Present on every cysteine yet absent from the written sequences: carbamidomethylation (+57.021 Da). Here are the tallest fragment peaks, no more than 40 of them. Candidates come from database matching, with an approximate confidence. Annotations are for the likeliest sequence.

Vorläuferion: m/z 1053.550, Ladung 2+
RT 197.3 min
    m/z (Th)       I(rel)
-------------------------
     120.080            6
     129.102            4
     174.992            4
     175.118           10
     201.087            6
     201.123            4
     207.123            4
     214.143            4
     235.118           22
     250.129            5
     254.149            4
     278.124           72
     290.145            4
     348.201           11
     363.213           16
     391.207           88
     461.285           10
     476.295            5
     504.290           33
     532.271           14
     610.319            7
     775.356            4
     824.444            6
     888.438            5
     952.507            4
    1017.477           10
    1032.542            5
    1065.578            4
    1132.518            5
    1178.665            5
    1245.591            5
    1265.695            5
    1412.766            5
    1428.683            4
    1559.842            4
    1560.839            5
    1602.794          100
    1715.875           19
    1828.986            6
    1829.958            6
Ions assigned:
y1 175.118
y2 290.145
y4 532.271
y7 775.356
y8 888.438
y9 1017.477
y11 1245.591
y14 1602.794
y15 1715.875
b2 278.124
b3 391.207
b4 504.290
a2 250.129
a3 363.213
a4 476.295
int. HIIP 461.285
imm. F 120.080
Potential peptides:
1. [Carbamyl]-PHIIPFILDEIGADIEDR 0.90
PTMs: carbamylation on the N-terminus; Formula: C95H148N24O30; Calculated monoisotopic mass: 2105.0793 Da; Explained intensity: 76%; Backbone bonds with an ion: 10 of 17; Protein's organism: Homo sapiens; Order not shown by the fragments: P1-H2, P5-I7, L8-D9, G12-D14, I15-E16

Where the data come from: The sample is from Homo sapiens. Conditions of this sample: run type: fraction series; strain: HEK293; material: cells; dose: 1 mg peptide; fraction: 01. Digestion protease: trypsin. Fragmentation mode: HCD.